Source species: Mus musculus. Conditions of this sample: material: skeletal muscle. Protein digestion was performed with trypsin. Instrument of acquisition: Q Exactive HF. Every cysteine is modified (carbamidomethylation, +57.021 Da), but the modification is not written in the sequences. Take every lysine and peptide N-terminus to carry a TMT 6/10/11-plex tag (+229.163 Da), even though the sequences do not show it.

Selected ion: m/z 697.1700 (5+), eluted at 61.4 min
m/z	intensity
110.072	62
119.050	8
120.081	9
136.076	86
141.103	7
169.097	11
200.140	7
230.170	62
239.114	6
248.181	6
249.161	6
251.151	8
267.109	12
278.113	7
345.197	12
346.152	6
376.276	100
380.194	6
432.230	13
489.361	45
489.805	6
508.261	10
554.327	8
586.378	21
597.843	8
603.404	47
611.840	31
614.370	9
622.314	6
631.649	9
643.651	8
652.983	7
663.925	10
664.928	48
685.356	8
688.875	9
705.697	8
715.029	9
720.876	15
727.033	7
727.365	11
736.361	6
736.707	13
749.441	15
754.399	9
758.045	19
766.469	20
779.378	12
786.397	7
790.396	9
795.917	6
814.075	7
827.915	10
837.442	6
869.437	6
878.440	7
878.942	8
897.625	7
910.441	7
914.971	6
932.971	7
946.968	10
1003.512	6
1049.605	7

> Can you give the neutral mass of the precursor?
3480.814 Da, obtained as 5 × (m/z − 1.00728).

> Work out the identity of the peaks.
y1 +K 376.276, y2 +L 489.361, y3 +N 603.404, y4 +Y 766.469, b2 +YD 508.261, b4 2+ +KI 489.805, b5 2+ +E 554.327, b6 2+ +D 611.840, b7 2+ +M[+15.9949] 685.356, b8 2+ +A 720.876, b9 2+ +M 786.397, b11 2+ +M[+15.9949]T 910.441, b12 3+ +H 652.983, b14 3+ +LH 736.361, b15 3+ +E 779.378, y3-NH3 586.378, y4-NH3 749.441, internal PA-CO 141.103, internal PA 169.097, internal TH 239.114, internal HL 251.151, internal HE 267.109, internal YN 278.113, internal LHE 380.194, immonium H 110.072, immonium Y 136.076, tag ion 230.170

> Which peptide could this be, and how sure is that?
1. YDKIEDM[+15.9949]AMM[+15.9949]THLHEPAVLYNLK | 90%
2. YDKIEDM[+15.9949]AM[+15.9949]MTHLHEPAVLYNLK | 10%
Localization is not certain.